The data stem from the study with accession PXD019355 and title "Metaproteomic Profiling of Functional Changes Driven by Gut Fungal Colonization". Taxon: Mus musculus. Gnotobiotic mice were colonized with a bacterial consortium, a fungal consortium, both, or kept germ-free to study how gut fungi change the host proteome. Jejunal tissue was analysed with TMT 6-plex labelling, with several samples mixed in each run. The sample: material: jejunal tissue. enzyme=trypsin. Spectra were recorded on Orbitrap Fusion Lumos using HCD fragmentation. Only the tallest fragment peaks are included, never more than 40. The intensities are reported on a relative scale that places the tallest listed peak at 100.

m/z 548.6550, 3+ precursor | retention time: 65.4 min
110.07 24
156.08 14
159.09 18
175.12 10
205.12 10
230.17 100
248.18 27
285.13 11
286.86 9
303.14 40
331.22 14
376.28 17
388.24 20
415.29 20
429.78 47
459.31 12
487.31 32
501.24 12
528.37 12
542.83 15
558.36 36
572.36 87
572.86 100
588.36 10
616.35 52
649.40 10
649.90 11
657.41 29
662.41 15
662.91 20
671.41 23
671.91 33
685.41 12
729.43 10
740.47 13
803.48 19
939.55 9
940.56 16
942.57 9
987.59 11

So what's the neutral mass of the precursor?
The neutral mass is 1642.943 Da, from (m/z − 1.00728) × 3.

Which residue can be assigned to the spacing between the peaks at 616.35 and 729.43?
The interval measures 113.08 and matches leucine or isoleucine (L/I), residue mass 113.08.

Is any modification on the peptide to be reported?
Yes (a TMT 6/10/11-plex tag on the N-terminus and a TMT 6/10/11-plex tag on K7).

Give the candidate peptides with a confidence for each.
(+229.16)-TGVELGK(+229.16)PTHF
Reliability: 99%
Other candidates: -

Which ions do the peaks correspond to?
303.14 y2, 501.24 y4, 331.22 b1, 388.24 b2, 487.31 b3, 616.35 b4, 729.43 b5, 572.36 b7²⁺, 671.41 b9²⁺, 285.13 y2-H2O, 662.41 b9-H2O²⁺, 459.31 a3, 588.36 a4, 528.37 int(LGK(+229.16)), 657.41 int(ELGK(+229.16)), 110.07 imm(H), 230.17 intact tag, 572.86 b7²⁺ M+1, 662.91 b9-H2O²⁺ M+1, 671.91 b9²⁺ M+1

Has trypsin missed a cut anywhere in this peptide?
None.